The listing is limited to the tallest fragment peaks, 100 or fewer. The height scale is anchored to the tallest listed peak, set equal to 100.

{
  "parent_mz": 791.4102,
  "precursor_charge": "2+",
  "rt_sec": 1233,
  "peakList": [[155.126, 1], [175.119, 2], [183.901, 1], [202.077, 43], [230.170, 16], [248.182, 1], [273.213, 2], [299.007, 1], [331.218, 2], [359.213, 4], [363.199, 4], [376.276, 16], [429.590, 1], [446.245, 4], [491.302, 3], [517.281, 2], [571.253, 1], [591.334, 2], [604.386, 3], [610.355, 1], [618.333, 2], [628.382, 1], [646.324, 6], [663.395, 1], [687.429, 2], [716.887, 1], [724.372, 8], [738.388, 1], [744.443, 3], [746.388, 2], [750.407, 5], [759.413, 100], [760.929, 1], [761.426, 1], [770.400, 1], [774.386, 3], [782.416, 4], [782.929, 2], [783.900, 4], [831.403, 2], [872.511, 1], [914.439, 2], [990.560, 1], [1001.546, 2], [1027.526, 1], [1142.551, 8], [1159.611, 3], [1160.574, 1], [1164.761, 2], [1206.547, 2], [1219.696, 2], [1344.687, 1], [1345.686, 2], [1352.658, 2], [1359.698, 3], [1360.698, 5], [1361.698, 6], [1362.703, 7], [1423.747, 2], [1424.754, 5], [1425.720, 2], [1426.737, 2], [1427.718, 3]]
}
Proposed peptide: (tmt)-ESAEQGM(ox)LDK(tmt) (confident)
Elemental formula: C60[13C]8H114N14[15N]2O24S | Intensity explained: 57% | Protein: Phosphomethylpyrimidine synthase (thiC, A0AAJ1R735) | Protein positions: 581-590 | Neutral mass: 1580.806 Da | Order taken from the database: none
Ions assigned: 230.170 intact tag | 331.218 a_1 | 359.213 b_1 | 376.276 y_1 | 446.245 b_2 | 491.302 y_2 | 517.281 b_3 | 604.386 y_3 | 618.333 a_4 | 646.324 b_4 | 744.443 y_5-CH4SO | 746.388 a_5 | 759.413 prec-CH4SO^2+ | 774.386 b_5 | 831.403 b_6 | 914.439 b_7-CH4SO | 1001.546 y_7-CH4SO | 1027.526 b_8-CH4SO | 1142.551 b_9-CH4SO | 1159.611 y_9-CH4SO | 1206.547 b_9

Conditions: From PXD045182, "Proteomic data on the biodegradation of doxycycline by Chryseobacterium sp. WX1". This one is from Chryseobacterium sp. P567. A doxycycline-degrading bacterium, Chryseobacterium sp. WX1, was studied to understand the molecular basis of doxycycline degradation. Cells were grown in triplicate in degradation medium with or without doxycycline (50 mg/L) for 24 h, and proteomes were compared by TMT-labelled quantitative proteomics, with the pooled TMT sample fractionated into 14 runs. The sample: strain: WX1; material: cells; time: 24 h; medium: doxycycline degradation medium. Enzymatic digestion was performed using trypsin. The mass spectrometer used was Orbitrap Exploris 480, with HCD as the fragmentation method.